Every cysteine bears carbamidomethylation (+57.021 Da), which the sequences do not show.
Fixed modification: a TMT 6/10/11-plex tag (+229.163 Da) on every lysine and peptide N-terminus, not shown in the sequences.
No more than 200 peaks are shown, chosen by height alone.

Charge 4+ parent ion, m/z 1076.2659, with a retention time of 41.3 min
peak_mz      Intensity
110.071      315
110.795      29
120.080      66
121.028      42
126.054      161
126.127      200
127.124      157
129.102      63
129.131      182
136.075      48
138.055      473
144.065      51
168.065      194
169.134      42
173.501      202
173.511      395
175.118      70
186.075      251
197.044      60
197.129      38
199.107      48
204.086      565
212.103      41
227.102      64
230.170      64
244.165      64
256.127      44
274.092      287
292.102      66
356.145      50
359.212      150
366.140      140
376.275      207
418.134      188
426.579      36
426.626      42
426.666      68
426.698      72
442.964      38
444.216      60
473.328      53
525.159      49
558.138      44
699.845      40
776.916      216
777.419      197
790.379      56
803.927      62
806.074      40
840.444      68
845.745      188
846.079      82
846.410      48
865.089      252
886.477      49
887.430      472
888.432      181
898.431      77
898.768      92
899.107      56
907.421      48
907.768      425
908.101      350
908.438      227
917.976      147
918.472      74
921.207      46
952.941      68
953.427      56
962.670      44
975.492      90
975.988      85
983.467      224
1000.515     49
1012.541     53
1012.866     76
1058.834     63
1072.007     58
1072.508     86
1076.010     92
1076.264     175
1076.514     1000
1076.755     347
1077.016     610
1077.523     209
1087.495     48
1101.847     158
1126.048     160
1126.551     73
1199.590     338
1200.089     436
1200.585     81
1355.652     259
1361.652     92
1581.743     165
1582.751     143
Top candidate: EPAQQGPTPSRVELDDSDVFHGEPEPEELPGGTGSQQR, 0.90
Mods: only the fixed ones; Chemical formula: C179[13C]4H282N51[15N]O68; Matched intensity: 42%; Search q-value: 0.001; From protein: Rho guanine nucleotide exchange factor 11 (ARHGEF11, O15085); Location: 1101-1138; Protein's organism: Homo sapiens; Order not fixed by the main ion series: P2-G6, P7-E13, L14-D15, S17-V19, G22-E23, P24-E25, P26-E28, G31-Q37
Fragment ions: 887.430 = y9, 1200.089 = b20(2+) iso1, 907.768 = b23(3+), 908.101 = b23(3+) iso1, 1199.590 = b20(2+), 110.071 = immonium H, 1355.652 = y13, 908.438 = b23(3+) iso2, 126.127 = reporter, 845.745 = b21(3+), 129.131 = reporter, 888.432 = y9 iso1, 1076.264 = prec(4+), 1581.743 = y15, 1126.048 = b19(2+), 127.124 = reporter, 359.212 = b1, 917.976 = b15(2+), 1582.751 = y15 iso1, 975.492 = b16(2+), 975.988 = b16(2+) iso1, 846.079 = b21(3+) iso1, 1200.585 = b20(2+) iso2, 918.472 = b15(2+) iso1, 1126.551 = b19(2+) iso1, 175.118 = y1, 840.444 = b6, 952.941 = y18(2+), 120.080 = immonium F, 230.170 = cleaved tag, 803.927 = b13(2+), 444.216 = y9(2+), 1072.007 = prec-17(4+), 790.379 = y8, 356.145 = internal EPE, 1000.515 = y10, 846.410 = b21(3+) iso2, 256.127 = internal GPT, 212.103 = internal PGG

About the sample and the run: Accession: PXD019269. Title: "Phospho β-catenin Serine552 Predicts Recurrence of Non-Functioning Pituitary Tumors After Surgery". Biological source: Homo sapiens. Sample conditions: material: pituitary tumour tissue; clinical group: non-functioning pituitary tumour; extract: TiO2 phosphopeptide enrichment; tmt channels: non-invasive/non-recurrent (126), invasive (127, 129), recurrent (130); fraction: bRPLC fraction 11. Digestion was done with trypsin. MS instrument: LTQ Orbitrap | fragmentation: HCD.